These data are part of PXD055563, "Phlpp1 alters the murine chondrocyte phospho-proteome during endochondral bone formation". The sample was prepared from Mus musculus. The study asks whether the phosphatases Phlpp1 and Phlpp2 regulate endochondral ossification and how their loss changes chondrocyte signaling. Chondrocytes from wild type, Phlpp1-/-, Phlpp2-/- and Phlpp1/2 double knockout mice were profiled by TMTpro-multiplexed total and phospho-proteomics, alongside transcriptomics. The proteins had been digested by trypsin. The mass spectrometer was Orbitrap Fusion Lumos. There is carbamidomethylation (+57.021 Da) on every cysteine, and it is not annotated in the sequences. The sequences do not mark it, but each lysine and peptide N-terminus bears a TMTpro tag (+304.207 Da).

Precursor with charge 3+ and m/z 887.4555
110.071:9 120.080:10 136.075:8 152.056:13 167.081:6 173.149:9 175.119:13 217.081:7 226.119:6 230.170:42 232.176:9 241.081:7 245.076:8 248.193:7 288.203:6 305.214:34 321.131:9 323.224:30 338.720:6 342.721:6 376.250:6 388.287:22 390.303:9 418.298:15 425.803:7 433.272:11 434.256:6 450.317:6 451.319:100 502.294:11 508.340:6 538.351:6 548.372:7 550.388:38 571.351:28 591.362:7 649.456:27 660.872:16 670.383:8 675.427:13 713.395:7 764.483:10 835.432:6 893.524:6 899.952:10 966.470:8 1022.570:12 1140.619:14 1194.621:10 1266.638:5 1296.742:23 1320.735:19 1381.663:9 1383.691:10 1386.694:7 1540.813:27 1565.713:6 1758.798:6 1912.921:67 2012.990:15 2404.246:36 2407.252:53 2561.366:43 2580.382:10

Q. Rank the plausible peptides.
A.
1. LKFS(ph)DDEDEEDVVK: 0.99

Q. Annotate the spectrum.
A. 120.080 immonium F | 305.214 intact tag | 390.303 a1 | 418.298 b1 | 425.803 b2²⁺ | 451.319 y1 | 550.388 y2 | 591.362 b5-H3PO4²⁺ | 649.456 y3 | 713.395 b7-H3PO4²⁺ | 764.483 y4 | 835.432 b9-H3PO4²⁺ | 893.524 y5 | 899.952 b10-H3PO4²⁺ | 1022.570 y6 | 1266.638 y8 | 1296.742 b6-H3PO4 | 1381.663 y9 | 1540.813 b8-H3PO4 | 1565.713 y11-H3PO4 | 2012.990 b12-H3PO4

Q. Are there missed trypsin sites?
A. Yes; the enzyme missed 1, after K2.

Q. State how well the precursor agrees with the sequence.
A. From the calculated m/z, 887.4557, an error of -0.2 ppm follows.

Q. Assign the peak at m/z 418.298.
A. That peak, m/z 418.298, is b1: the first residue (L), charge 1+.